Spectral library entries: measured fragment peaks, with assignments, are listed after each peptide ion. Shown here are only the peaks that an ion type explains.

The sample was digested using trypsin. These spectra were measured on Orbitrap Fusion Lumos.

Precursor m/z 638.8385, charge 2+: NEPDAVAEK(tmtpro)
185.092	3	int(PD-CO)
213.087	21	int(PD)
216.097	9	a2
226.082	3	b2-H2O
244.092	7	b2
284.124	54	int(PDA)
305.214	3	intact tag
324.118	5	b3-NH3
341.145	2	b3
383.192	14	int(PDAV)
439.145	3	b4-NH3
451.319	33	y1
454.229	5	int(PDAVA)
499.214	2	a5
508.291	2	y7-H2O²⁺
509.198	2	b5-H2O
510.180	3	b5-NH3
517.295	8	y7²⁺
527.209	4	b5
562.351	6	y2-H2O
580.362	38	y2
583.270	1	int(PDAVAE)
626.276	2	b6
633.386	3	y3-H2O
651.399	100	y3
750.467	26	y4
821.504	12	y5
936.530	9	y6
1033.584	10	y7
Est. probability: 99%